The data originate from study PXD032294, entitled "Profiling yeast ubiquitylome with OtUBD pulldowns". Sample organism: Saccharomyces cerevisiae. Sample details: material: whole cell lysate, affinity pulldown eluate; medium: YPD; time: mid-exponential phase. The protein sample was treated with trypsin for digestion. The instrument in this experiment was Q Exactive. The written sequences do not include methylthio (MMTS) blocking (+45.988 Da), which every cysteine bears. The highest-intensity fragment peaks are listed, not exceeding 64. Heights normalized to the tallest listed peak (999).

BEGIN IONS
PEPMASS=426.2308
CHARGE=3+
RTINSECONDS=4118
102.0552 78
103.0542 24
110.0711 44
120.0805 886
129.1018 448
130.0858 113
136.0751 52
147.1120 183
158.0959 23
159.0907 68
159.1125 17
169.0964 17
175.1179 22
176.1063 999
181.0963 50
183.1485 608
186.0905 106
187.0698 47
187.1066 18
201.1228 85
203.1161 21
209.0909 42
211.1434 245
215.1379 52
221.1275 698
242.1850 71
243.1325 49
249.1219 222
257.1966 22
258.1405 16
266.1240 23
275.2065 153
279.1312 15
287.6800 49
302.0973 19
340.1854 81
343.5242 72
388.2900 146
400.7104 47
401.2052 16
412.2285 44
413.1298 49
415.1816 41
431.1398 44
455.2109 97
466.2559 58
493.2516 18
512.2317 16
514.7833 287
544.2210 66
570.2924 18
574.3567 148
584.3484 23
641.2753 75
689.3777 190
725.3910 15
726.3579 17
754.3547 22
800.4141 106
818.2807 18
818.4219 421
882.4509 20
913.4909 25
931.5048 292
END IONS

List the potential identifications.
FTPLEDGELKK
ID confidence: 99%

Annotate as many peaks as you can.
y1+ (147.1120); y2+ (275.2065); y3+ (388.2900); y5+ (574.3567); y5++ (287.6800); y6+ (689.3777); y7+ (818.4219); y8+ (931.5048); y8++ (466.2559); y9++ (514.7833); y9+++ (343.5242); b2+ (249.1219); y1-H2O+ (129.1018); y1-NH3+ (130.0858); y2-H2O+ (257.1966); y7-H2O+ (800.4141); y7-H2O++ (400.7104); y7-NH3++ (401.2052); y8-H2O+ (913.4909); b5-H2O+ (570.2924); a2+ (221.1275); int. PL-CO (183.1485); int. GE (187.0698); int. PL (211.1434); int. LE-CO (215.1379); int. LK (242.1850); int. LE (243.1325); int. EDG (302.0973); int. PLE (340.1854); int. LEDG (415.1816); int. EDGE (431.1398); int. PLED (455.2109); int. PLEDG (512.2317); int. PLEDGE (641.2753); imm E (102.0552); imm F (120.0805)